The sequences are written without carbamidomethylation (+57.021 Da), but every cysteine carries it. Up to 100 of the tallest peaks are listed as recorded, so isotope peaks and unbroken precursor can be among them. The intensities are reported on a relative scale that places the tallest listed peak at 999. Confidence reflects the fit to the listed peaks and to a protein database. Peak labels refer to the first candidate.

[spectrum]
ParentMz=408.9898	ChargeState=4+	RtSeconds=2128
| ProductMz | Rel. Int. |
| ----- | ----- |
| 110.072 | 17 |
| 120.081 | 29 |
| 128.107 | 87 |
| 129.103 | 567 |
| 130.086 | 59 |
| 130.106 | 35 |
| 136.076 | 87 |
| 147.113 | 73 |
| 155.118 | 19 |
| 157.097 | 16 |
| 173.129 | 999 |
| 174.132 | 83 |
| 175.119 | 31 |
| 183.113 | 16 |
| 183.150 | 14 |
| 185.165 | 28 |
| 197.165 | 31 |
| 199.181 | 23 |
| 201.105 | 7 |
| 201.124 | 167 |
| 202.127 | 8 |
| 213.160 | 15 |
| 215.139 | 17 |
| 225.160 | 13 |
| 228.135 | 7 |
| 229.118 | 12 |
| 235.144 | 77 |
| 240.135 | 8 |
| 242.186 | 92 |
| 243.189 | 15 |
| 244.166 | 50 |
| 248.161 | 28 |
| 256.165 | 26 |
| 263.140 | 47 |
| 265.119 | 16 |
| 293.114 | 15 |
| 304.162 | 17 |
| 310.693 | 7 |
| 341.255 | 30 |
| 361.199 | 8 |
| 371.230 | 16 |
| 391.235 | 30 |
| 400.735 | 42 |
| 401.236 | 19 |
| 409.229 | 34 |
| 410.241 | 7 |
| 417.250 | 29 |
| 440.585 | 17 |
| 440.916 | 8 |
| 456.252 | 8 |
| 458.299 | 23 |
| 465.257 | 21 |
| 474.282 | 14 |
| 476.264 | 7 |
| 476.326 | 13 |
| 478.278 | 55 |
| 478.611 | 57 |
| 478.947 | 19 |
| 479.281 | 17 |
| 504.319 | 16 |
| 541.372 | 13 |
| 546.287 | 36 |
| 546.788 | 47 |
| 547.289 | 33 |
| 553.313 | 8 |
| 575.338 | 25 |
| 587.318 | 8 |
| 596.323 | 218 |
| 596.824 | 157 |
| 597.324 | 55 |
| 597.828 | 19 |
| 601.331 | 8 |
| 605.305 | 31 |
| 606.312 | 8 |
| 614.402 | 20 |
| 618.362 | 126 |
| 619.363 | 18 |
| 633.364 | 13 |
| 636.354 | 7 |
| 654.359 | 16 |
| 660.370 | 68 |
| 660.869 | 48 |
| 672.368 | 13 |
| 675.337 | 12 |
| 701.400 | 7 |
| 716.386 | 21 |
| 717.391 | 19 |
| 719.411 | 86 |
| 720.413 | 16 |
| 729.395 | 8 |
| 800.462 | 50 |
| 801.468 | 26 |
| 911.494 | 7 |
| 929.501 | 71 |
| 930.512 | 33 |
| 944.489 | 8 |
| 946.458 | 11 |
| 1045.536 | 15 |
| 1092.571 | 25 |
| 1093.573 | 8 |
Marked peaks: 129.10 y1-18, 130.09 y1-17, 130.11 y1-18 iso1, 136.08 imm. Y, 147.11 y1, 173.13 a2, 174.13 a2 iso1, 183.11 b2-18, 201.12 b2, 202.13 b2 iso1, 215.14 internal TI, 235.14 internal VY-28, 242.19 internal IK, 243.19 internal IK iso1, 248.16 y2, 263.14 internal VY, 265.12 internal YE-28, 293.11 internal YE, 341.26 internal IKV, 391.24 internal KVY, 400.74 y7^2+, 401.24 y7^2+ iso1, 440.59 y11^3+, 440.92 y11^3+ iso1, 456.25 y8-18^2+, 458.30 y4, 465.26 y8^2+, 478.28 y12^3+, 478.61 y12^3+ iso1, 478.95 y12^3+ iso2, 479.28 y12^3+ iso3, 504.32 internal IKVY, 541.37 b5, 546.79 y9^2+, 547.29 y9^2+ iso1, 587.32 y10-18^2+, 596.32 y10^2+, 596.82 y10^2+ iso1, 597.32 y10^2+ iso2, 597.83 y10^2+ iso3, 614.40 y5, 660.37 y11^2+, 660.87 y11^2+ iso1, 800.46 y7, 801.47 y7 iso1, 911.49 y8-18, 929.50 y8, 930.51 y8 iso1, 1092.57 y9, 1093.57 y9 iso1
Best hit: VTIKVYEGERPLTK
Confidence: 99%
Also possible: -
Molecular formula: C74H125N19O22; Monoisotopic mass: 1631.9247 Da; Precursor error: +3.3 ppm; Intensity explained: 77%; Bond coverage: 10 of 13; Protein: Endoplasmic reticulum chaperone BiP (HSPA5, P11021); Organism: Homo sapiens; Order not shown by the fragments: V1-T2, G8-E9, P11-L12

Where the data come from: Sample organism: Homo sapiens. Frag. method: HCD.